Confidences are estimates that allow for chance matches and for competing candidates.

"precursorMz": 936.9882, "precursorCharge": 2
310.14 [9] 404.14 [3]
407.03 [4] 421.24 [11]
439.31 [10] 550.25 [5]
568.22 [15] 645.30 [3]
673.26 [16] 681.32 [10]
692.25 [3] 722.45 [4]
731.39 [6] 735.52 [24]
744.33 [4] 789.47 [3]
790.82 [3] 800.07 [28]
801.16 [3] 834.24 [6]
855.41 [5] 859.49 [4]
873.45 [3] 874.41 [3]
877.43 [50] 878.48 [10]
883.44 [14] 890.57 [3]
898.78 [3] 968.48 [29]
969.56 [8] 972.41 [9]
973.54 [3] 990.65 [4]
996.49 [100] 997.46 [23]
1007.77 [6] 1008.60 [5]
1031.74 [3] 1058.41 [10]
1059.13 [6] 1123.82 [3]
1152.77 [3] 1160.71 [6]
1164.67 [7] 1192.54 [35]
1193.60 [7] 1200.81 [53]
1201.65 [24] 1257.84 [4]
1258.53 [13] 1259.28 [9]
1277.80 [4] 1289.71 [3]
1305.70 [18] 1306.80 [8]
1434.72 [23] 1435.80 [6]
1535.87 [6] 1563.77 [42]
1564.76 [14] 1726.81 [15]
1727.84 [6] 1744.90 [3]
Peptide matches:
#1 (fo)-MDELRPLIPVLEEYK (confidence 0.90)
Modifications: formylation on the N-terminus
Chemical formula: C85H137N19O26S
Precursor error: -4.5 ppm
Matched intensity: 83%
Cleavages seen: 10 of 14
Neutral mass: 1871.962 Da
Stretches of unproven order: M1-D2, L4-R5, P6-L7, P9-V10
Matched peaks: 310.14 (y_2+); 404.14 (b_3+); 421.24 (y_3-H2O+); 439.31 (y_3+ or y_7++); 550.25 (y_4-H2O+); 568.22 (y_4+); 645.30 (a_5+); 673.26 (b_5+); 681.32 (y_5+); 735.52 (y_12++); 800.07 (y_13++); 855.41 (a_7+); 859.49 (y_7-H2O+); 877.43 (y_7+); 878.48 (y_7+ iso1); 883.44 (b_7+); 968.48 (a_8+); 972.41 (y_8-H2O+); 990.65 (y_8+); 996.49 (b_8+); 997.46 (b_8+ iso1); 1164.67 (a_10+); 1192.54 (b_10+); 1193.60 (b_10+ iso1); 1200.81 (y_10+); 1201.65 (y_10+ iso1); 1305.70 (b_11+); 1306.80 (b_11+ iso1); 1434.72 (b_12+); 1435.80 (b_12+ iso1); 1535.87 (a_13+); 1563.77 (b_13+); 1564.76 (b_13+ iso1); 1726.81 (b_14+); 1727.84 (b_14+ iso1)

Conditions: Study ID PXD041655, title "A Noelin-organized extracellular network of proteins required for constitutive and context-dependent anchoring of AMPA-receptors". Organisms in this study: Mus musculus and Rattus norvegicus. Sample conditions: method: Orbitrap Elite, nanoLC-MS/MS, CID top-10, positive; genotype: wild type; treatment: affinity purification with anti-His-tag antibody. Proteins were subjected to digestion with trypsin. How were the ions fragmented? By CID. The fragment scans are low resolution (about ±0.5 m/z).